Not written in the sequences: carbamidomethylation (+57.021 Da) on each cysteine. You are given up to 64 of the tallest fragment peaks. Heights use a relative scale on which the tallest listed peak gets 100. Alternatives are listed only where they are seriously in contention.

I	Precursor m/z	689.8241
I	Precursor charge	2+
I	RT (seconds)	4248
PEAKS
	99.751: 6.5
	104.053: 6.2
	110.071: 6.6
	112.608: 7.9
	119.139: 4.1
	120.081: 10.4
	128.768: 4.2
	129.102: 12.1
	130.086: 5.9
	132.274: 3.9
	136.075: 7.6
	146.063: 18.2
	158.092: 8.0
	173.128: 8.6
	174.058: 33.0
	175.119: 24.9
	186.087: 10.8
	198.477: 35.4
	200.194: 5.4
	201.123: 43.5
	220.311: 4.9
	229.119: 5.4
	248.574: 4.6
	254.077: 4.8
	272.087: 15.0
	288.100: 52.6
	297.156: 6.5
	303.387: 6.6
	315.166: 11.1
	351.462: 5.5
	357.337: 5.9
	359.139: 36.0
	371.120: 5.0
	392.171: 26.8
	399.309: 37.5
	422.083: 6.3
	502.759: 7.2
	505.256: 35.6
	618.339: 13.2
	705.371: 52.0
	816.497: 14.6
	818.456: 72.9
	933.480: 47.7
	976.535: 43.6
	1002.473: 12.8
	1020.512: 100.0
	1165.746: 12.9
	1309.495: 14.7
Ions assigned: 104.053 = immonium M, 146.063 = a1+, 158.092 = y1-NH3+, 173.128 = internal LS-CO, 174.058 = b1+, 175.119 = y1+, 186.087 = internal NA, 201.123 = internal LS, 229.119 = internal DL, 288.100 = b2+, 359.139 = b3+, 392.171 = y3+, 505.256 = y4+, 618.339 = y5+, 705.371 = y6+, 818.456 = y7+, 933.480 = y8+, 1020.512 = y9+
Proposed sequence: (ac)-MNASDLSIIGCR - 99%
Elemental formula: C55H95N17O20S2; Monoisotopic mass: 1377.6381 Da; Error: -3.2 ppm; Bonds covered: 10 of 11; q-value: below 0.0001; Protein: FFD domain-containing protein (A0A5K4F8M9); Measured neutral mass: 1377.634 Da

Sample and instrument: Sample organism: Schistosoma mansoni. Experimental condition: material: esophageal fragment of adult worm; time: adult, 45 days after mouse infection. Proteins were cut into peptides with trypsin. Measurements were performed with Q Exactive HF as the instrument.